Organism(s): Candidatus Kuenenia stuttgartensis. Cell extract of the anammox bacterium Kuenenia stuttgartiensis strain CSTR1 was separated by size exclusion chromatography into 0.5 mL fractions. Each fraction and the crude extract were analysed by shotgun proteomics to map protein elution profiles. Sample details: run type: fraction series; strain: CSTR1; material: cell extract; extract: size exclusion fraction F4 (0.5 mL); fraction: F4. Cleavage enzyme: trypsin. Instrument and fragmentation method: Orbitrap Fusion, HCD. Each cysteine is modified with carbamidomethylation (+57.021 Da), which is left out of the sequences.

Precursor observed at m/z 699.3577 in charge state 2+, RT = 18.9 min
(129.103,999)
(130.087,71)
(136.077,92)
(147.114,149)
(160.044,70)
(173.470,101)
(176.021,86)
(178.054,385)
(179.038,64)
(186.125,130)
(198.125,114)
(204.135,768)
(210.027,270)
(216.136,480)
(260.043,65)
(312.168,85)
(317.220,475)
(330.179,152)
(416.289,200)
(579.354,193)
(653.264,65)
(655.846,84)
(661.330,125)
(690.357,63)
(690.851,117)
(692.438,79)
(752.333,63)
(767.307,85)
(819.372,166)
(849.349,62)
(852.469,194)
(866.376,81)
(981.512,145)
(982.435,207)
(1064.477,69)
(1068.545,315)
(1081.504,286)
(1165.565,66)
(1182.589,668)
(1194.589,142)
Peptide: SKNSECIYVIGK
Probability: 0.99
Modifications: only the fixed ones; Formula: C60H100N16O20S; Share of listed intensity explained: 81%; Bond coverage: 11 of 11; Neutral mass: 1396.701 Da
Fragment ions: 129.103: y1-H2O; 130.087: y1-NH3; 136.077: immonium Y; 147.114: y1; 186.125: y2-H2O; 198.125: b2-H2O; 204.135: y2; 216.136: b2; 312.168: b3-H2O; 317.220: y3; 330.179: b3; 416.289: y4; 579.354: y5; 655.846: y11^2; 690.357: parent-H2O^2; 690.851: parent-NH3^2; 692.438: y6; 819.372: b7; 852.469: y7; 981.512: y8; 982.435: b8; 1064.477: b9-NH3; 1068.545: y9; 1081.504: b9; 1165.565: y10-NH3; 1182.589: y10; 1194.589: b10